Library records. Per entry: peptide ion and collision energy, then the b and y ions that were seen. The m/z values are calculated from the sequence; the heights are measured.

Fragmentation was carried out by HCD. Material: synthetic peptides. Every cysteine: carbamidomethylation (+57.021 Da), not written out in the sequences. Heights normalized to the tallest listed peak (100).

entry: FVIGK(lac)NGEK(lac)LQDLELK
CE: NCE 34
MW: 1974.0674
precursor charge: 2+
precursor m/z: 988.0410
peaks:
147.113 22 y1
247.144 100 b2
260.197 48 y2
360.228 8 b3
389.239 15 y3
417.250 7 b4
502.324 28 y4
559.298 4 b9²⁺
617.350 46 y5
731.409 6 b6
745.409 40 y6
808.430 4 y13²⁺
858.493 49 y7
1058.609 38 y8
1117.589 9 b9
1187.652 16 y9
1244.673 56 y10
1358.716 66 y11
1358.731 66 b11
1558.832 7 y12
1615.854 38 y13
1728.938 11 y14

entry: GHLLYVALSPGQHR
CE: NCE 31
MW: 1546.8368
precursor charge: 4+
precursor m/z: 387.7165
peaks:
175.119 46 y1
195.088 22 b2
227.786 1 y6³⁺
249.133 5 y4²⁺
297.659 100 y5²⁺
308.172 38 b3
312.178 6 y2
322.182 1 y9³⁺
341.175 56 y6²⁺
376.537 1 y10³⁺
377.716 1 b7²⁺
397.717 7 y7²⁺
421.256 30 b4
433.236 16 y8²⁺
440.236 5 y3
482.770 1 y9²⁺
497.258 28 y4
564.301 1 y10²⁺
584.319 37 b5
594.311 55 y5
681.343 36 y6
683.388 24 b6
754.425 4 b7
794.427 4 y7
865.464 1 y8

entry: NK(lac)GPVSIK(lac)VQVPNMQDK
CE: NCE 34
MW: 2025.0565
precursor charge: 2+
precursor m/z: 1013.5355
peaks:
147.113 3 y1
262.140 3 y2
315.166 35 b2
372.188 13 b3
390.198 5 y3
469.241 2 b4
521.239 7 y4
568.309 4 b5
635.282 3 y5
655.341 2 b6
732.334 100 y6
768.425 2 b7
831.403 19 y7
959.461 16 y8
1058.530 14 y9
1258.646 20 y10
1371.730 6 y11
1458.762 14 y12
1654.883 4 y14
1711.905 5 y15

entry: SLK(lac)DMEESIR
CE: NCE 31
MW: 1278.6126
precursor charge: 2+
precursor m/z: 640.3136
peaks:
175.119 25 y1
201.123 31 b2
288.203 22 y2
375.235 12 y3
401.239 25 b3
440.197 1 y7²⁺
504.278 18 y4
516.266 4 b4
540.255 23 y8²⁺
596.798 4 y9²⁺
633.320 29 y5
764.361 36 y6
879.388 100 y7
1079.504 78 y8

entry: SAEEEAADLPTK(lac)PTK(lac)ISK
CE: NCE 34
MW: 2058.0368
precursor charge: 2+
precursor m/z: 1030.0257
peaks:
147.113 27 y1
159.076 21 b2
234.145 10 y2
288.119 22 b3
347.229 13 y3
417.162 9 b4
546.204 12 b5
617.241 13 b6
745.445 71 y6
945.562 13 y7
1143.662 100 y9
1256.746 11 y10
1371.773 14 y11

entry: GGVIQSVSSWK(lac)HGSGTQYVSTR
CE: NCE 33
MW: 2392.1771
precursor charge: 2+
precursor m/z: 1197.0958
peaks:
175.119 58 y1
214.119 66 b3
327.203 42 b4
363.199 56 y3
462.267 18 y4
625.330 16 y5
854.437 13 y7
911.458 11 y8
998.490 18 y9
1055.512 100 y10
1192.571 88 y11
1392.687 29 y12
1665.798 17 y14
1752.830 24 y15

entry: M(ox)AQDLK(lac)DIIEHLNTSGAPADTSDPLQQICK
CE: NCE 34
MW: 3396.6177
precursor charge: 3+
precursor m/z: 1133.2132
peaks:
147.113 100 y1
219.080 62 b2
347.138 84 b3
462.165 66 b4

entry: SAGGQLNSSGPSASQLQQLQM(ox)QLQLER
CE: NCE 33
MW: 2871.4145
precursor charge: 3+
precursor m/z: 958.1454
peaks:
159.076 13 b2
175.119 89 y1
216.098 30 b3
273.119 7 b4
304.162 75 y2
401.178 34 b5
417.246 100 y3
545.304 97 y4
628.305 18 b7
658.388 50 y5
715.337 18 b8
786.447 64 y6
859.390 9 b10
933.482 68 y7
958.997 12 y16²⁺
1043.475 8 b12
1061.541 94 y8
1114.512 18 b13
1174.625 68 y9
1302.683 57 y10
1329.603 15 b15
1357.680 9 y25²⁺
1430.742 41 y11
1442.687 13 b16
1543.826 17 y12
1570.746 9 b17

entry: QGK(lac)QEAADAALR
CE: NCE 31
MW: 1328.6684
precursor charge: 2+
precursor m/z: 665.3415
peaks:
175.119 42 y1
186.087 15 b2
288.203 17 y2
344.193 1 y7²⁺
359.240 19 y3
386.203 66 b3
430.277 72 y4
472.743 2 y9²⁺
514.262 6 b4
545.304 42 y5
572.801 10 y10²⁺
616.341 67 y6
643.305 6 b5
687.378 100 y7
714.342 1 b6
785.379 2 b7
816.421 98 y8
900.406 4 b8
944.480 75 y9
971.443 1 b9
1042.480 1 b10
1144.596 12 y10
1201.617 14 y11

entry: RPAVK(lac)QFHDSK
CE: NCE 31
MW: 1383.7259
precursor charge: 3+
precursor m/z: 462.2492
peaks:
127.584 1 b2²⁺
147.113 20 y1
234.145 87 y2
243.619 12 y4²⁺
254.161 4 b2
312.695 17 b5²⁺
317.153 4 y5²⁺
325.198 22 b3
349.172 16 y3
376.724 2 b6²⁺
424.267 44 b4
450.259 2 b7²⁺
481.241 6 y7²⁺
486.231 25 y4
518.788 16 b8²⁺
576.301 100 b9²⁺
614.820 4 y10²⁺
619.817 1 b10²⁺
624.383 26 b5
633.299 30 y5
752.441 22 b6
761.358 13 y6
899.510 17 b7
961.474 7 y7
1060.542 1 y8
1131.579 1 y9

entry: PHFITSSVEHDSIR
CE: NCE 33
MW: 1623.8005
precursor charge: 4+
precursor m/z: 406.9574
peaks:
175.119 17 y1
235.119 100 b2
248.139 1 b4²⁺
288.203 4 y2
298.663 3 b5²⁺
314.164 27 y5²⁺
375.235 27 y3
378.685 7 y6²⁺
379.189 2 b10³⁺
382.187 28 b3
428.220 9 y7²⁺
471.736 13 y8²⁺
490.262 30 y4
495.271 9 b4
515.252 8 y9²⁺
565.775 1 y10²⁺
627.321 36 y5
756.363 36 y6
855.432 9 y7
942.464 5 y8
1029.496 1 y9

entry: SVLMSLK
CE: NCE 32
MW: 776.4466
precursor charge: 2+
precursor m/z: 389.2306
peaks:
147.113 17 y1
187.108 35 b2
260.197 9 y2
296.180 3 y5²⁺
300.192 3 b3
345.715 1 y6²⁺
347.229 22 y3
431.232 1 b4
478.269 24 y4
518.264 1 b5
591.353 100 y5
690.422 3 y6

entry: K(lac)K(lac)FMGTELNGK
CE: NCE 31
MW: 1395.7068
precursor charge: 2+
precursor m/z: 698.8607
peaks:
147.113 39 y1
204.134 29 y2
318.177 42 y3
368.689 2 b5²⁺
401.239 70 b2
431.261 19 y4
548.308 40 b3
560.304 9 y5
598.803 3 y10²⁺
661.352 3 y6
679.348 10 b4
718.373 47 y7
736.370 1 b5
837.417 2 b6
849.413 44 y8
966.460 10 b7
996.482 100 y9
1079.544 3 b8
1196.598 12 y10

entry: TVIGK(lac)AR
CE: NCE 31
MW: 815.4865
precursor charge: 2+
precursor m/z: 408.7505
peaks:
175.119 14 y1
201.123 1 b2
246.156 1 y2
308.692 1 y5²⁺
314.207 11 b3
371.229 1 b4
446.272 1 y3
503.294 100 y4
616.378 33 y5
642.382 1 b6
715.446 1 y6